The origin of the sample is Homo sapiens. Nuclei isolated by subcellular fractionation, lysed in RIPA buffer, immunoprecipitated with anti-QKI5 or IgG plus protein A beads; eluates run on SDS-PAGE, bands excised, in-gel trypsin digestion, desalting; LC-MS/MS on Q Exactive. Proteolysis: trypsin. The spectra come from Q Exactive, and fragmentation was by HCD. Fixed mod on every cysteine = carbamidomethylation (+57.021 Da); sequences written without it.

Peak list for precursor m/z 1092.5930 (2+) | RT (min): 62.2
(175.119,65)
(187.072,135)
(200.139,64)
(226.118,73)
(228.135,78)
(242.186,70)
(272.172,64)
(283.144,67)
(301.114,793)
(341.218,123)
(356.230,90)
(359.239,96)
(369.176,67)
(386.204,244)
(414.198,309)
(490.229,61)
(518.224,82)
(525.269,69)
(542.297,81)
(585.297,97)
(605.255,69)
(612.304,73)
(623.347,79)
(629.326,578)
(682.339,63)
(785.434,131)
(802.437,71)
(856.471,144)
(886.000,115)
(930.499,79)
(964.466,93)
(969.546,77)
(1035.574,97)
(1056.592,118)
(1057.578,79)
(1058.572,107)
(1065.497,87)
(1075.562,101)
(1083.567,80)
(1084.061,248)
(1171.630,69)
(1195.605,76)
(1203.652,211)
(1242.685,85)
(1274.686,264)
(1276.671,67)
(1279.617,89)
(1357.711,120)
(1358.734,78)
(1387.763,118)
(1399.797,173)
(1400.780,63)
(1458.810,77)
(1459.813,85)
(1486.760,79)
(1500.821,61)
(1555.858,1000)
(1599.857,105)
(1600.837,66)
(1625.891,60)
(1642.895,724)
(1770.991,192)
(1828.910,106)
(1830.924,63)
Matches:
* DANIKSPALAFSLAATAQAAPR [99%]
Molecular formula: C96H158N28O30 | Calculated monoisotopic mass: 2183.1699 Da | Bonds covered: 16 of 21 | Observed mass: 2183.171 Da | Residues the ladder does not order: D1-A2, A15-A17, Q18-A20
Assignments: 175.12 y1, 272.17 y2, 785.43 y8, 856.47 y9, 969.55 y10, 1056.59 y11, 1203.65 y12, 1274.69 y13, 1387.76 y14, 1458.81 y15, 1555.86 y16, 1770.99 y18, 886.00 y18++, 187.07 b2, 301.11 b3, 414.20 b4, 542.30 b5, 629.33 b6, 1642.90 b17, 525.27 b5-NH3, 612.30 b6-NH3, 386.20 a4, 200.14 int(NI-CO), 228.14 int(NI), 242.19 int(IK), 356.23 int(NIK), 1459.81 y15 iso1